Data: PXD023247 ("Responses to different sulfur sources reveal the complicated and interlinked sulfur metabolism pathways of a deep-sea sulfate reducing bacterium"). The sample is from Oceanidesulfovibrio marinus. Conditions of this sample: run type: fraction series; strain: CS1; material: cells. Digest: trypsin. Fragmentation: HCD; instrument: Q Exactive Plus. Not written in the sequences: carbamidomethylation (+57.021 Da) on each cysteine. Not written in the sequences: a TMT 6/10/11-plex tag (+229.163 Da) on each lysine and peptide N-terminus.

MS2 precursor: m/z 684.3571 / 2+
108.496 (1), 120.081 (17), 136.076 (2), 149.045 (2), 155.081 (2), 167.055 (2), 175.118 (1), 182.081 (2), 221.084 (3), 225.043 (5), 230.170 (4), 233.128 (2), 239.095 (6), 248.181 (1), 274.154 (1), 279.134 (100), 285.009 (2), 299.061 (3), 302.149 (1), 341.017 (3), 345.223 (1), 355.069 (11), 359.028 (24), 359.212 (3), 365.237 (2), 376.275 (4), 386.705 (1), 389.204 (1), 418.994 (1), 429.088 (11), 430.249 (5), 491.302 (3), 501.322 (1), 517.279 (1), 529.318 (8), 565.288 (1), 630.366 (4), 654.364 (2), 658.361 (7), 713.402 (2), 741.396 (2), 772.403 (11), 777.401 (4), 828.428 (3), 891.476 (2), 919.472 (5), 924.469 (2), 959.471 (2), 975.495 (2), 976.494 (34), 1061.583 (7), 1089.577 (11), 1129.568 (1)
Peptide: EAVENFGIPY
Assignment confidence: 99%
Could also be: none
PTMs: only the fixed ones | Precursor mass error: +1.8 ppm | Explained intensity: 66% | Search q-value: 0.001 | Protein's organism: Oceanidesulfovibrio marinus | Precursor neutral mass: 1366.700 Da | Termini: one end was not made by the enzyme | Residues the ladder does not order: none
Fragment matches: 279.134 y(2); 976.494 b(7); 120.081 imm. F; 772.403 b(5); 1089.577 b(8); 529.318 b(3); 1061.583 a(8); 658.361 b(4); 430.249 b(2); 919.472 b(6); 630.366 a(4); 230.170 tag ion; 359.212 b(1); 891.476 a(6); 136.076 imm. Y; 182.081 y(1); 959.471 b(7)-NH3; 501.322 a(3)